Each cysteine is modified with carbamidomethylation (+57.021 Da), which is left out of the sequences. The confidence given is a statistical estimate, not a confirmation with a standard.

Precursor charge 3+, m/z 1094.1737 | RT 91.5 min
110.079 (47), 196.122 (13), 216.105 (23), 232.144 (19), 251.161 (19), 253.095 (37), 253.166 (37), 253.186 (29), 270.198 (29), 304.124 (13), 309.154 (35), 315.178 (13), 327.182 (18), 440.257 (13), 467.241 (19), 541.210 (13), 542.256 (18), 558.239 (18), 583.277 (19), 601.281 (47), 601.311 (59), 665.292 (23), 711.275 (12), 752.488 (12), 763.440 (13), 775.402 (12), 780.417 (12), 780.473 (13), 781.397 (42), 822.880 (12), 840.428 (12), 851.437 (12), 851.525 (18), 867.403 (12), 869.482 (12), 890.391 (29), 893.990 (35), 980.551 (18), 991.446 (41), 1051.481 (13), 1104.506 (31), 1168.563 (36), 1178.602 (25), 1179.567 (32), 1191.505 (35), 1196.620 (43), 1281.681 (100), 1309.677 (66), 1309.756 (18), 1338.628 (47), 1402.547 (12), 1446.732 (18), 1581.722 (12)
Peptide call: IRPQTIAAEDTLHDM[Oxidation]GIFSITSSDSQAM[Oxidation]GR, probability 90%
Calculated monoisotopic mass: 3279.5500 Da | Matched intensity: 46% | Source protein: Urease subunit beta (ureB, P69996) | Residues: 339-368 | Taxon: Helicobacter pylori | Observed mass: 3279.499 Da
Peak identities:
* 232.144 = y2
* 665.292 = y6
* 1168.563 = y11
* 270.198 = b2
* 780.473 = b7
* 851.525 = b8
* 980.551 = b9
* 1196.620 = b11
* 1309.677 = b12
* 1446.732 = b13
* 781.397 = b14^2
* 315.178 = y3-CH4SO
* 601.311 = y6-CH4SO
* 890.391 = y9-CH4SO
* 991.446 = y10-CH4SO
* 1338.628 = y13-CH4SO
* 253.166 = b2-NH3
* 763.440 = b7-NH3
* 1178.602 = b11-H2O
* 1179.567 = b11-NH3
* 440.257 = int(PQTI)

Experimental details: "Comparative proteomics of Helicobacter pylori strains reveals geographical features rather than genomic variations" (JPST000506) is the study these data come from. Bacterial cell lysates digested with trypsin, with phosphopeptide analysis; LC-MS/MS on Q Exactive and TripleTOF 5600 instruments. Recorded for this sample: organism: Helicobacter pylori. Digest: trypsin.